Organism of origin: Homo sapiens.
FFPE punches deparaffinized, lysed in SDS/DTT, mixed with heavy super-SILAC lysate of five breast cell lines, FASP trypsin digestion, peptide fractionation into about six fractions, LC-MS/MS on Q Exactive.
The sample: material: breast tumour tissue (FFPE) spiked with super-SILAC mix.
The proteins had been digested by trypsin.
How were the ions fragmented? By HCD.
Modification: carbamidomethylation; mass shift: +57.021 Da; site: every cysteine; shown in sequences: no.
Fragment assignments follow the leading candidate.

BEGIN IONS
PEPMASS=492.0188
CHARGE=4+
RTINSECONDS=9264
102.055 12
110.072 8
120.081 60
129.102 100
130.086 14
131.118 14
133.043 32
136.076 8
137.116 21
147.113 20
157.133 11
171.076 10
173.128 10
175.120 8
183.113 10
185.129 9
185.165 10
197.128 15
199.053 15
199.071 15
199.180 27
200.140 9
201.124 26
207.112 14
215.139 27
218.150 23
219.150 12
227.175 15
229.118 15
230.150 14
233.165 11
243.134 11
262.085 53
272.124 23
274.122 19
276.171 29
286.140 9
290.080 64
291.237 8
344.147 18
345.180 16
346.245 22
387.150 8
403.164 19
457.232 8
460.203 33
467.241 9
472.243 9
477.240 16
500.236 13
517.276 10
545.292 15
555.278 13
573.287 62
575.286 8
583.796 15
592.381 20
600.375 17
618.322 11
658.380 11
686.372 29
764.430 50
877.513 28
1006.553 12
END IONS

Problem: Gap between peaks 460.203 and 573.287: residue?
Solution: Subtraction gives 113.084, which matches the residue mass of leucine or isoleucine (L/I) (113.084).

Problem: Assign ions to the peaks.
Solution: y1 +K (147.113), y2 +A (218.150), y3 +K (346.245), y5 +VF (592.381), y7 +GD (764.430), y8 +I (877.513), y9 +E (1006.553), y10++ +C (583.796), b2 +TK (230.150), b3 +D (345.180), b4 +D (460.203), b5 +I (573.287), b6 +I (686.372), y1-H2O (129.102), y1-NH3 (130.086), y2-H2O (200.140), y2-NH3 (201.124), y10-NH3++ (575.286), b5-H2O (555.278), a5 (545.292), a6 (658.380), int(GDV) (272.124), int(IGD) (286.140), int(DDI) (344.147), int(ICE) (403.164), int(DDII) (457.232), int(KDDI) (472.243), imm(E) (102.055), imm(F) (120.081), imm(C(cam)) (133.043)

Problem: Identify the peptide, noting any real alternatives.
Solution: {"TKDDIIICEIGDVFKAK": "high"}

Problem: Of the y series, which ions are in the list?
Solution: y1, y2, y3, y5, y7, y8, y9 and y10.

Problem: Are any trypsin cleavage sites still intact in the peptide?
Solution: 2, on the C-terminal side of K2 and K15.